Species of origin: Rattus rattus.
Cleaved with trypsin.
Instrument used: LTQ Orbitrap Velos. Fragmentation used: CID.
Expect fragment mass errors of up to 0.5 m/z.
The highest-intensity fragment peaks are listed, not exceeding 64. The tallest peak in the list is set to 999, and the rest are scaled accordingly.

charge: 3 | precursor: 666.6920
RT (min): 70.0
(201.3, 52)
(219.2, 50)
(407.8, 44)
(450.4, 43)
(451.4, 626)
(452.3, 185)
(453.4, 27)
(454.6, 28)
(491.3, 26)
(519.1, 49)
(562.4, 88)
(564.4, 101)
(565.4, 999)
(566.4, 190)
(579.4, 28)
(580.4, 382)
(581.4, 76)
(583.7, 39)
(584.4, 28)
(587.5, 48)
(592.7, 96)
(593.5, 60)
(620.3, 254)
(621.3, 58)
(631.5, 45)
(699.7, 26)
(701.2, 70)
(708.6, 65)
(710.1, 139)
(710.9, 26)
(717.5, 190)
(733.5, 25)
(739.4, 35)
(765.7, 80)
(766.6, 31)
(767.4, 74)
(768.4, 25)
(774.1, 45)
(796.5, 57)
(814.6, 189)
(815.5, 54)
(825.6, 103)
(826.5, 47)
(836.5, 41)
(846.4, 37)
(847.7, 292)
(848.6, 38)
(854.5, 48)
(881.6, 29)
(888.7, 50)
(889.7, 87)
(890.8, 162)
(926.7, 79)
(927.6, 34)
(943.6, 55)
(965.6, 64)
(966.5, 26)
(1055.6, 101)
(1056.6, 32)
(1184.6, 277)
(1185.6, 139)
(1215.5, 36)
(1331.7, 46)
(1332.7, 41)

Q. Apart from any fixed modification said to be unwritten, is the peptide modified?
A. Yes, it carries an iTRAQ 8-plex tag on the N-terminus and an iTRAQ 8-plex tag on K11.

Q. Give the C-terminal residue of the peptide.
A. Lysine [K].

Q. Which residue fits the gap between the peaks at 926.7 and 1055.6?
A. The peaks are 128.9 apart, matching glutamate (E) with residue mass 129.0.

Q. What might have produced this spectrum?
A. {"(itraq8)-FIPYTEEFSEK(itraq8)": "99%"}

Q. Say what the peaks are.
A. y1 451.4, y2 580.4, y4 814.6, y4(2+) 407.8, y5 943.6, y7(2+) 587.5, y9(2+) 717.5, y10(2+) 774.1, b2 565.4, b4 825.6, b5 926.7, b6 1055.6, b7 1184.6, b7(2+) 592.7, b8 1331.7, b9(2+) 710.1, y2-18 562.4, y4-18 796.5, b2 13C 566.4, y2 13C 581.4, y4 13C 815.5, b4 13C 826.5, b5 13C 927.6, b6 13C 1056.6, b7 13C 1185.6, b8 13C 1332.7

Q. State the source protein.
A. SEC23-interacting protein (Sec23ip, A6IA18, Rattus norvegicus), residues 352 to 362.

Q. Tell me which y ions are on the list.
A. y1, y2, y4, y5, y7, y9 and y10.

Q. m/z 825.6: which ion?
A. m/z 825.6 is identified as b4, representing the first 4 residues (FIPY), charge 1+.

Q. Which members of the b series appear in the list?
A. b2, b4, b5, b6, b7, b8 and b9.